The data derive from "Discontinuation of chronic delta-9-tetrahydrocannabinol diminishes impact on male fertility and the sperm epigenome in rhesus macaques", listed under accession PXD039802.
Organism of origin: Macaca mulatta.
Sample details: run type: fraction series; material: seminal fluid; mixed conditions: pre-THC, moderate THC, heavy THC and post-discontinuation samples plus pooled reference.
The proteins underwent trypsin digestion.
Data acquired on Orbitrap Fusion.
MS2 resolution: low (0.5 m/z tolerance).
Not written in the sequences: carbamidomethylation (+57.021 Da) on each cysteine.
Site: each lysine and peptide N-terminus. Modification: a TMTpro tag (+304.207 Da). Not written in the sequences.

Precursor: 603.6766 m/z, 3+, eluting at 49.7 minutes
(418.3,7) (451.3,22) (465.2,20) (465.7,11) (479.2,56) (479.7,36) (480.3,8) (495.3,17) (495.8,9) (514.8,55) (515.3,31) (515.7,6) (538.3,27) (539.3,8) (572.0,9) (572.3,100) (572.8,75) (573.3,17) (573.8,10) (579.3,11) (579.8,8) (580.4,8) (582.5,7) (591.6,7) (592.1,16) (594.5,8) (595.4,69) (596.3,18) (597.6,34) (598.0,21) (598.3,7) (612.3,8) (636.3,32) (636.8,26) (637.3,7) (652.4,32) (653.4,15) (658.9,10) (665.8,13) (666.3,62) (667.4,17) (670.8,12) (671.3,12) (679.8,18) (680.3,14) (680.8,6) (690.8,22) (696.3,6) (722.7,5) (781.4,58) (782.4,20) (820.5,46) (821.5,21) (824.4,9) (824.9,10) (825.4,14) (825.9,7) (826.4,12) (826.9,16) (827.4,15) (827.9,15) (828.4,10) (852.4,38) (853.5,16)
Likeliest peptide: IYAPAHADAGSK
Certainty: high
Chemical formula: C69[13C]14H131N17[15N]4O23 | Theoretical neutral mass: 1808.0078 Da | Specificity: one end was not made by the enzyme | Residues whose order the peaks leave open: Y2-A3, P4-A5
Assignments:
m/z 418.3: b1+
m/z 451.3: y1+
m/z 479.2: b6++
m/z 495.3: y7++
m/z 514.8: b7++
m/z 538.3: y2+
m/z 539.3: y2+ isotope
m/z 572.3: b8++
m/z 579.3: y9++
m/z 595.4: y3+
m/z 596.3: y3+ isotope
m/z 597.6: p-H2O+++
m/z 636.3: b10++
m/z 652.4: b3+
m/z 653.4: b3+ isotope
m/z 666.3: y4+
m/z 667.4: y4+ isotope
m/z 679.8: b11++
m/z 696.3: y11++
m/z 781.4: y5+
m/z 782.4: y5+ isotope
m/z 820.5: b5+
m/z 821.5: b5+ isotope
m/z 852.4: y6+
m/z 853.5: y6+ isotope